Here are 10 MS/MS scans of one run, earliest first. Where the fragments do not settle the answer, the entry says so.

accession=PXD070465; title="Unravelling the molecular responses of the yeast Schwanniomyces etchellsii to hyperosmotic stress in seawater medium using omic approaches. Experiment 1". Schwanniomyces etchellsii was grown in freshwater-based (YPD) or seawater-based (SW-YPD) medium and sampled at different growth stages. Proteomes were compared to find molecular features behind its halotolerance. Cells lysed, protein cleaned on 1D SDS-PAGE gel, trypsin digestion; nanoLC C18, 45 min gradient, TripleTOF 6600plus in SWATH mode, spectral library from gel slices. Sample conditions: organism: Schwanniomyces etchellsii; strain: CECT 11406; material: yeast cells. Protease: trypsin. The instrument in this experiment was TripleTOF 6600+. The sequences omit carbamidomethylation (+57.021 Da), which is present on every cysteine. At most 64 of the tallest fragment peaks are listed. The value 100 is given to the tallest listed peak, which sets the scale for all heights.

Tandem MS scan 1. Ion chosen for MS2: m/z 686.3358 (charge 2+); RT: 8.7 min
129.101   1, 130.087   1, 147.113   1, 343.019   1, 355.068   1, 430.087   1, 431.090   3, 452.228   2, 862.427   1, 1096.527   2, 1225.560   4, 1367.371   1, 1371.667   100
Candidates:
  (-17.03)-QSPRPGQQSFEK	strong, 90%
Calculated mass: 1370.6579 Da
Error: -0.6 ppm
Measured neutral mass: 1370.657 Da
Assigned peaks: 147.11 -> y1; 452.23 -> b4; 862.43 -> b8; 1096.53 -> b10; 1225.56 -> b11; 130.09 -> y1-NH3; 1371.67 -> precursor

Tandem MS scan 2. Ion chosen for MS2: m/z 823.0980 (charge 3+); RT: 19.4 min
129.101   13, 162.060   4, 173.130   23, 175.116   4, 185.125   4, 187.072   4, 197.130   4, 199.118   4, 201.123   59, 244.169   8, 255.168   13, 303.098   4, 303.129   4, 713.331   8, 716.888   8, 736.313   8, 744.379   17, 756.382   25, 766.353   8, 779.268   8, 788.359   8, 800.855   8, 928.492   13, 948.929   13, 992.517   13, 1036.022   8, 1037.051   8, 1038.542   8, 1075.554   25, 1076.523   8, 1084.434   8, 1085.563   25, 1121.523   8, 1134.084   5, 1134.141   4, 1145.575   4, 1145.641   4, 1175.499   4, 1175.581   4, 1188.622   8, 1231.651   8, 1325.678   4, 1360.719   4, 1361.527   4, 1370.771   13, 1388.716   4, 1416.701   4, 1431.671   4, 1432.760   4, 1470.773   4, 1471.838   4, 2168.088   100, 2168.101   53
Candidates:
  SIVPSGASTGIHEALELRDGDKSK	strong, 90%
Calculated mass: 2466.2714 Da
Error: +0.3 ppm
Measured neutral mass: 2466.272 Da
Assigned peaks: 1231.65 -> y11; 1360.72 -> y12; 928.49 -> y17^2+; 992.52 -> y19^2+; 1036.02 -> y20^2+; 2168.09 -> y21; 1134.08 -> y22^2+; 201.12 -> b2; 129.10 -> y1-H2O; 1075.55 -> y21-H2O^2+; 173.13 -> a2; 197.13 -> int(VP); 303.13 -> int(SGAS)

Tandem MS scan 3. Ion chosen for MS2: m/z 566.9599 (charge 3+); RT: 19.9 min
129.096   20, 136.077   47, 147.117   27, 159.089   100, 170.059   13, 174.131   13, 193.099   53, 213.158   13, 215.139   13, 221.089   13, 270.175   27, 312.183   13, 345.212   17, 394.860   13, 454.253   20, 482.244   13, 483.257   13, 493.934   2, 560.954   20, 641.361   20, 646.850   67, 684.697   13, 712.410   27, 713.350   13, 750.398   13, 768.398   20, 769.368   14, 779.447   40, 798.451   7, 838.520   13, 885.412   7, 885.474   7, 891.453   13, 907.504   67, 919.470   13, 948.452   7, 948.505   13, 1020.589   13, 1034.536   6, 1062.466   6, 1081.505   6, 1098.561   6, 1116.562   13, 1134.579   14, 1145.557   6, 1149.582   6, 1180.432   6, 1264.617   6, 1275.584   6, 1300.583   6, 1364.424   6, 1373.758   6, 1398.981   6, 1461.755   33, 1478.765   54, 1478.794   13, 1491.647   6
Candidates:
  GYWGTNLGAPHSLPTK	strong, 90%
Calculated mass: 1697.8526 Da
Error: +3.1 ppm
Measured neutral mass: 1697.858 Da
Assigned peaks: 345.21 -> y3; 779.45 -> y7; 907.50 -> y9; 454.25 -> y9^2+; 1020.59 -> y10; 646.85 -> y13^2+; 1478.77 -> y14; 221.09 -> b2; 1461.76 -> y14-NH3; 193.10 -> a2; 560.95 -> precursor-H2O^3+; 136.08 -> imm Y; 159.09 -> imm W

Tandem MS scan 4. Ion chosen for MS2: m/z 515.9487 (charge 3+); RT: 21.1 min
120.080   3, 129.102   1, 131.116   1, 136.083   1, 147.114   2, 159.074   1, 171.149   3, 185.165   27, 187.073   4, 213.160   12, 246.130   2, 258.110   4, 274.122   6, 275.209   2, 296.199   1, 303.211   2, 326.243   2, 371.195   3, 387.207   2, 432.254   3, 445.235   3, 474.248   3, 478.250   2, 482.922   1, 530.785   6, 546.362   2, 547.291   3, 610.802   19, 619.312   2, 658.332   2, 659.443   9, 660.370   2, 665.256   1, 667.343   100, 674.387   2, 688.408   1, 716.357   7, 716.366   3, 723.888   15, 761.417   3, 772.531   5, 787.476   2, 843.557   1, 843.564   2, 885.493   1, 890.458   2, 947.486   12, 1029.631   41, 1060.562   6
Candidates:
  VILCIGETLDERK	very strong, 99%
Calculated mass: 1544.8232 Da
Error: +0.7 ppm
Measured neutral mass: 1544.824 Da
Assigned peaks: 147.11 -> y1; 303.21 -> y2; 432.25 -> y3; 547.29 -> y4; 660.37 -> y5; 761.42 -> y6; 890.46 -> y7; 947.49 -> y8; 474.25 -> y8^2+; 1060.56 -> y9; 530.79 -> y9^2+; 610.80 -> y10^2+; 667.34 -> y11^2+; 445.24 -> y11^3+; 723.89 -> y12^2+; 213.16 -> b2; 326.24 -> b3; 129.10 -> y1-H2O; 658.33 -> y11-H2O^2+; 185.17 -> a2; 187.07 -> int(GE); 274.12 -> int(LC); 387.21 -> int(ILC)

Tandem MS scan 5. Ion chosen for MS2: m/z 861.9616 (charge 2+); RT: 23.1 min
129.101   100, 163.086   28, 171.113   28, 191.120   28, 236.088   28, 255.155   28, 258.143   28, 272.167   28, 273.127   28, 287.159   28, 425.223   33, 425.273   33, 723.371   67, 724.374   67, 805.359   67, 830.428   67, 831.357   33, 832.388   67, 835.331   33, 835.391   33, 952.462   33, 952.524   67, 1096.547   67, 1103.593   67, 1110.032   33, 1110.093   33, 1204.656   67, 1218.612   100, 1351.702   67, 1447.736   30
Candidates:
  KFAGDTPLAVGFGVSTR	strong, 90%
Calculated mass: 1721.9101 Da
Error: -0.8 ppm
Measured neutral mass: 1721.909 Da
Assigned peaks: 723.37 -> y7; 1103.59 -> y11; 1204.66 -> y12; 830.43 -> b8; 1447.74 -> b15; 724.37 -> b15^2+

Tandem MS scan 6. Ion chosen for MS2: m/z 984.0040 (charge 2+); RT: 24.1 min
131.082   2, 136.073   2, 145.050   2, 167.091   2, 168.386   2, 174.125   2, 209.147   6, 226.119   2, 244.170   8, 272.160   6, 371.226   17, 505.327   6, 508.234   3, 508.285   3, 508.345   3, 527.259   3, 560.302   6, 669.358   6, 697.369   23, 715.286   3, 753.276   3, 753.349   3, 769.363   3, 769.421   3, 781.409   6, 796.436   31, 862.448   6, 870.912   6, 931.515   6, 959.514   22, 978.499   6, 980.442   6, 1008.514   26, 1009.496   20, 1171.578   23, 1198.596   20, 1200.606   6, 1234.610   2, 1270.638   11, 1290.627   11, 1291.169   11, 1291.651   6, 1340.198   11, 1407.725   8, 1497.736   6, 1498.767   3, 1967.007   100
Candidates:
  LLGFEHVYPVTGQTYSR	strong, 90%
Calculated mass: 1965.9949 Da
Error: -0.7 ppm
Measured neutral mass: 1965.993 Da
Assigned peaks: 1008.51 -> y9; 1171.58 -> y10; 1270.64 -> y11; 1407.73 -> y12; 870.91 -> y15^2+; 560.30 -> b5; 697.37 -> b6; 796.44 -> b7; 959.51 -> b8; 1967.01 -> precursor; 136.07 -> imm Y

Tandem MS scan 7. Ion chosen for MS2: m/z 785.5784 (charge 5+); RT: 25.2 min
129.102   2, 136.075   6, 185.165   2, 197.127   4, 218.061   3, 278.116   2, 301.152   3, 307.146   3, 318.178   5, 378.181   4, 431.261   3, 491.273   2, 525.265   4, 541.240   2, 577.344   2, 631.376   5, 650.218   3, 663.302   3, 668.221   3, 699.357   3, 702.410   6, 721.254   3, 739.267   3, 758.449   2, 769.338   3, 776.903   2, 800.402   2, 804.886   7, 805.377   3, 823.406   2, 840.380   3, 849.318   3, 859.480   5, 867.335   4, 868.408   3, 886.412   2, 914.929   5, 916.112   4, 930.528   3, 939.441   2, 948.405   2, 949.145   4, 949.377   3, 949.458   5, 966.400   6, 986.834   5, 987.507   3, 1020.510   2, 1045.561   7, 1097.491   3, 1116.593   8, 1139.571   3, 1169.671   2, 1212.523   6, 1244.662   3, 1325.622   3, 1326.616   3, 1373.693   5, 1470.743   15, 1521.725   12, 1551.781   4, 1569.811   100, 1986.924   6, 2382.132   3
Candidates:
  GCDSFTAQVIVLNHPGQISAGYSPVLDCHTAHIACK	very strong, 99%
Calculated mass: 3922.8553 Da
Error: +0.1 ppm
Measured neutral mass: 3922.856 Da
Assigned peaks: 307.15 -> y2; 378.18 -> y3; 491.27 -> y4; 699.36 -> y6; 800.40 -> y7; 1097.49 -> y9; 1212.52 -> y10; 1325.62 -> y11; 663.30 -> y11^2+; 1521.73 -> y13; 804.89 -> y14^2+; 886.41 -> y15^2+; 914.93 -> y16^2+; 1986.92 -> y18; 2382.13 -> y22; 916.11 -> y25^3+; 949.15 -> y26^3+; 986.83 -> y27^3+; 218.06 -> b2; 668.22 -> b6; 739.27 -> b7; 867.34 -> b8; 966.40 -> b9; 129.10 -> y1-H2O; 1470.74 -> y27-H2O^2+; 650.22 -> b6-H2O; 721.25 -> b7-H2O; 849.32 -> b8-H2O; 948.41 -> b9-H2O; 949.38 -> b9-NH3; 840.38 -> b16-NH3^2+; 301.15 -> int(TAQ); 136.08 -> imm Y; 1326.62 -> y11 13C
Further peaks fit a co-eluting peptide: VPEQADEVASILNGK, 2+, precursor 785.41. Ions: 197.13 -> b2; 318.18 -> y3; 431.26 -> y4; 525.27 -> b5; 631.38 -> y6; 769.34 -> b7; 868.41 -> b8; 930.53 -> y9; 939.44 -> b9; 1045.56 -> y10; 1116.59 -> y11; 1373.69 -> y13

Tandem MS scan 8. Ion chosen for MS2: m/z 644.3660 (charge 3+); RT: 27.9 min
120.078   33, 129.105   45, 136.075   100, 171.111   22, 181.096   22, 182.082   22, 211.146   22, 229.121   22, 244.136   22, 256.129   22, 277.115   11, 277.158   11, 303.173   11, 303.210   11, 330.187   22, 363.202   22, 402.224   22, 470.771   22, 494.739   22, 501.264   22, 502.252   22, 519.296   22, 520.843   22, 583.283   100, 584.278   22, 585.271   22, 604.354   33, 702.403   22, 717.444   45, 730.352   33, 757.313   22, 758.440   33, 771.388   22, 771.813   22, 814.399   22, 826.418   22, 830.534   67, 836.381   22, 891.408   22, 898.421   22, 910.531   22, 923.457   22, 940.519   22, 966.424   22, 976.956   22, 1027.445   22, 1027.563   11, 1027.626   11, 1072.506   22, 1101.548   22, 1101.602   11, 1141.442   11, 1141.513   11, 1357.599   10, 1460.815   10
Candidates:
  SGKVEFENPLILLSEKK	moderate, 70%
  SGKVEFENPLLLLSEKK	very weak, 20%
Mass alone cannot separate the I and L versions.
Measured neutral mass: 1930.076 Da
Assigned peaks, taking the likeliest candidate: 604.35 -> y5; 717.44 -> y6; 830.53 -> y7; 520.84 -> y9^2+; 501.26 -> b5; 891.41 -> b8; 494.74 -> b9^2+; 1101.55 -> b10; 256.13 -> b3-NH3; 120.08 -> imm F

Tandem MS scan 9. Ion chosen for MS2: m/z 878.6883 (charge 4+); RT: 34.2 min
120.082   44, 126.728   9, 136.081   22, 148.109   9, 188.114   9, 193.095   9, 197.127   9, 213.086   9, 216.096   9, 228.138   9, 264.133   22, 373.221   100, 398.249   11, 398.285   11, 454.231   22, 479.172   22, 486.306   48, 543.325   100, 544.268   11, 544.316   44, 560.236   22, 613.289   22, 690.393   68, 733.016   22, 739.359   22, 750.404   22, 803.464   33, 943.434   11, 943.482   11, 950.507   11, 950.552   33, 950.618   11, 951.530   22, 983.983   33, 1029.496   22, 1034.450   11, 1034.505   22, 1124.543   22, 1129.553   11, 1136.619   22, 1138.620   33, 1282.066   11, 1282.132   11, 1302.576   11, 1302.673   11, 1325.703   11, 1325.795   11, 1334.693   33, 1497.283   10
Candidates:
  LMHAPAKPDYPIATM(+15.99)DTLTEYDAFLFGIPTR	strong, 90%
Calculated mass: 3510.7204 Da
Error: +1.1 ppm
Measured neutral mass: 3510.724 Da
Assigned peaks: 373.22 -> y3; 486.31 -> y4; 543.33 -> y5; 690.39 -> y6; 803.46 -> y7; 950.55 -> y8; 1136.62 -> y10; 1124.54 -> b10; 1334.69 -> b12; 943.48 -> b9-H2O; 213.09 -> int(PD); 120.08 -> imm F

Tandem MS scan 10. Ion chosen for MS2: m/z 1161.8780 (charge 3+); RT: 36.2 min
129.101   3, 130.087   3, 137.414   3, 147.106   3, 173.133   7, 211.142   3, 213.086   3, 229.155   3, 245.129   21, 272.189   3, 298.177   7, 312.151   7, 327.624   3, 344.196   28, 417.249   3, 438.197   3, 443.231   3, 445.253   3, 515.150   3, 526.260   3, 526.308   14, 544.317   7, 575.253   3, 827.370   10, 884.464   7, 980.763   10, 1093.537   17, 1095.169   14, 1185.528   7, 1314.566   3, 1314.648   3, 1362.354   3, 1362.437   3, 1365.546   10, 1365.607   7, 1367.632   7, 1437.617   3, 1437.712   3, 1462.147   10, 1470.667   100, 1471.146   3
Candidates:
  TVPFVPISGWNGDNMIEASTNCPWYKGWEK	weak, 60%
Measured neutral mass: 3482.612 Da
Assigned peaks: 1093.54 -> y8; 1367.63 -> y10; 1365.61 -> y23^2+; 1470.67 -> y25^2+; 298.18 -> b3; 445.25 -> b4; 544.32 -> b5; 130.09 -> y1-NH3; 1462.15 -> y25-NH3^2+; 526.31 -> b5-H2O; 173.13 -> a2; 245.13 -> int(PF); 344.20 -> int(VPF)